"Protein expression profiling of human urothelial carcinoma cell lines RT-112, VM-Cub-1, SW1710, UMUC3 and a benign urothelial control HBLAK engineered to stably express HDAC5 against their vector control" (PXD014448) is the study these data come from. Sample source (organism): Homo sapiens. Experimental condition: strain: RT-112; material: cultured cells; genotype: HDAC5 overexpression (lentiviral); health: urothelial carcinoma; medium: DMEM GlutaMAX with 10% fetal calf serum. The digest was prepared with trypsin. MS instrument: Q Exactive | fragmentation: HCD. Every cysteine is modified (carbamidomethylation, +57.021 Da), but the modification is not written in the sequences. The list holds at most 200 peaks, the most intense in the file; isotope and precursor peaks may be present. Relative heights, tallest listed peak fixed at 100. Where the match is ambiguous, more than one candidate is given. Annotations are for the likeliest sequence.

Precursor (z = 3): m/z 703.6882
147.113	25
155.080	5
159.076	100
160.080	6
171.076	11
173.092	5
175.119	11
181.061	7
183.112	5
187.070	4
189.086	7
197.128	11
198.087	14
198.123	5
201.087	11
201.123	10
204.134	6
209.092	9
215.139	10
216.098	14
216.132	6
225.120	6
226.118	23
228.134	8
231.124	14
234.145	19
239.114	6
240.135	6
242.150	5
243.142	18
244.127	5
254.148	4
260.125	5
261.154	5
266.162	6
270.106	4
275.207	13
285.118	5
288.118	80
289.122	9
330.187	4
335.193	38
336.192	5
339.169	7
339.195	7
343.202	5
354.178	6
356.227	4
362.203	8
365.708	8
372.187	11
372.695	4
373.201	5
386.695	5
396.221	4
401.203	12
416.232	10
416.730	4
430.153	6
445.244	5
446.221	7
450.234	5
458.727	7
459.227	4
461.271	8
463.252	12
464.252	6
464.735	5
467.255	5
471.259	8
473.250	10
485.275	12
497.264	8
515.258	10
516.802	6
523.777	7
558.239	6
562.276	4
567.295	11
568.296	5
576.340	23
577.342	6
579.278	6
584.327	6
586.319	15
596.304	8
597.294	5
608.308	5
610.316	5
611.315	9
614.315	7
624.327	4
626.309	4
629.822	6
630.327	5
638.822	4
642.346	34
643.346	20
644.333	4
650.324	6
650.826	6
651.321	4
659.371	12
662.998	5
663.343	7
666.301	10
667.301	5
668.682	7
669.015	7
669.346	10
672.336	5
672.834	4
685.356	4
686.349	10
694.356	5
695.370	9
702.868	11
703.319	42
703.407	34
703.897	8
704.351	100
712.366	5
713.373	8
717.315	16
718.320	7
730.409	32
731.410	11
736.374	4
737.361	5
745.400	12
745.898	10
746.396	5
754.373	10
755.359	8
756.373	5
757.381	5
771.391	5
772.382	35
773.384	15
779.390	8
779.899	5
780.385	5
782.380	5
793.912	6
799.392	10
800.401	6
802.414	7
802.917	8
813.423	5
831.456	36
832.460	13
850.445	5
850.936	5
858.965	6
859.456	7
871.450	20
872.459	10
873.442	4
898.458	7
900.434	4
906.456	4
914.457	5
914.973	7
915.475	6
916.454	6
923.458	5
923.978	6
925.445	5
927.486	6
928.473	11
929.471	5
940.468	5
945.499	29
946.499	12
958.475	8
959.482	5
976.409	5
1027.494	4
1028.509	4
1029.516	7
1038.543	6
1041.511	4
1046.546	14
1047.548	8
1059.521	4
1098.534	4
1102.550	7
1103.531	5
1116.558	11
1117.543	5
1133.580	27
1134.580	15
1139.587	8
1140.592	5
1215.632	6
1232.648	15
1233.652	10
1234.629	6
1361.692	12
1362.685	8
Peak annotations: nothing assigned
Possible peptides: unknown